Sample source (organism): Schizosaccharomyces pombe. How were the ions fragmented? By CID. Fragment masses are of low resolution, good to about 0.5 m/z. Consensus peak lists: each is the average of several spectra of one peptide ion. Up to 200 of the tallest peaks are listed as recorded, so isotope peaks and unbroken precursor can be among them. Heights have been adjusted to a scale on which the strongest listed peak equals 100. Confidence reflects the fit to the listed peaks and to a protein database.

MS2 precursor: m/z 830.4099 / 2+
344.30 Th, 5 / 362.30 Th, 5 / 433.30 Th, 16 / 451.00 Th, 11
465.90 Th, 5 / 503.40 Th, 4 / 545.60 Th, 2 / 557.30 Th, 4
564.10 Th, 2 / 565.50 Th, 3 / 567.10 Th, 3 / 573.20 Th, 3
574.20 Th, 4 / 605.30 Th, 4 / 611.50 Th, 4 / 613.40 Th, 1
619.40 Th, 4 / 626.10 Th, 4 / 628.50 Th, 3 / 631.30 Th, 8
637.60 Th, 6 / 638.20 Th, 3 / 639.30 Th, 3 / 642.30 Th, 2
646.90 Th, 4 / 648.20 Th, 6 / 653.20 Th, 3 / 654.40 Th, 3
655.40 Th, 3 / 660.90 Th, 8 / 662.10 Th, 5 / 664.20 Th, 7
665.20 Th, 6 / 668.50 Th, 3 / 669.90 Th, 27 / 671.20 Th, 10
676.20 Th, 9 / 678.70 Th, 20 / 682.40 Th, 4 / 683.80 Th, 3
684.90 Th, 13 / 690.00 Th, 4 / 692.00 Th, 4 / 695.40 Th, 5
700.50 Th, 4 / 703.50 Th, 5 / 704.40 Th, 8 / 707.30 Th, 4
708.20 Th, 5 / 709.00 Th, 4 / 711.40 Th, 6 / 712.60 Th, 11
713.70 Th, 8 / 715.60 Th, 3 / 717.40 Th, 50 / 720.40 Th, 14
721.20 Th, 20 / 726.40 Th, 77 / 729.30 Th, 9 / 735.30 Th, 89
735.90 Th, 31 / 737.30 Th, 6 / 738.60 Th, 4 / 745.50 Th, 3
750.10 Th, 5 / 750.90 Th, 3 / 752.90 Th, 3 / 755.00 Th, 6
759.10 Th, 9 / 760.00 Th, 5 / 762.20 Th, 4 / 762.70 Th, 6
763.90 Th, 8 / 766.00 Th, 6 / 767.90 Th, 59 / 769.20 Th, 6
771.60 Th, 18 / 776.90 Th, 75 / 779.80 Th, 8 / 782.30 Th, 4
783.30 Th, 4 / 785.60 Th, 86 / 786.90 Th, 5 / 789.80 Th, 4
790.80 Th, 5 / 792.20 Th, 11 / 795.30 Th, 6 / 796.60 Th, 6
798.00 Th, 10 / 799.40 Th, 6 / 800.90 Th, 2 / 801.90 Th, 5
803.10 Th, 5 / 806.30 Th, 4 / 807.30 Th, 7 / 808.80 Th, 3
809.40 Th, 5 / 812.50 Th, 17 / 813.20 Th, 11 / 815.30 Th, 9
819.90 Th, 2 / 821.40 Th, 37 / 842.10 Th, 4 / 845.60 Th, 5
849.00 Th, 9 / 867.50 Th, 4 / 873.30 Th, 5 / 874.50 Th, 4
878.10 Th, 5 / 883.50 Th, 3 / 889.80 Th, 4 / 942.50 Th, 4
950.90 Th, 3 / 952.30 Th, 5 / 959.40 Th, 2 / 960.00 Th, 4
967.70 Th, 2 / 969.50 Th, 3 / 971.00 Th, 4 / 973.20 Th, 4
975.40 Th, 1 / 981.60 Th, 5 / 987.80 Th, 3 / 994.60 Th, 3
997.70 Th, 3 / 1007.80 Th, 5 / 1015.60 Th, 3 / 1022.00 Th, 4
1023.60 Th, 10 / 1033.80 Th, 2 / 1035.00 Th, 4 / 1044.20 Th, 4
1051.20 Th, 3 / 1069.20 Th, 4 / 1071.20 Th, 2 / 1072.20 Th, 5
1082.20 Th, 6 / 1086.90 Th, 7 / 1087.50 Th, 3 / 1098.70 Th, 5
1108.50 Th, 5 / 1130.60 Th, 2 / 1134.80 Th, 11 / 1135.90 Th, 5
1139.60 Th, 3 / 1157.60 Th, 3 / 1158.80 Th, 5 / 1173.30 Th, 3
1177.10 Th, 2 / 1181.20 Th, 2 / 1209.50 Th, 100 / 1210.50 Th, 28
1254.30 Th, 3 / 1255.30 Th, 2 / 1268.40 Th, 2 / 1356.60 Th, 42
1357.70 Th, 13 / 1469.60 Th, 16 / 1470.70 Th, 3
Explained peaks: 451.00 y4, 708.20 y6, 1157.60 y10, 729.30 y13(2+), 779.80 y14(2+), 574.20 b6, 815.30 b8, 952.30 b9, 1023.60 b10, 1209.50 b11, 1356.60 b12, 678.70 b12(2+), 1469.60 b13, 735.30 b13(2+), 433.30 y4-18, 720.40 y13-18(2+), 821.40 p-18(2+), 1210.50 b11 13C, 1357.70 b12 13C, 1470.70 b13 13C
Match: TTGQDALQHAWFLTA
Conf.: 99%
Could also be: none found
PTMs: none | Chemical formula: C75H110N20O23 | Explained intensity: 30% | Bonds covered: 10 of 14 | Residues whose order the peaks leave open: G3-D5, L7-Q8, T14-A15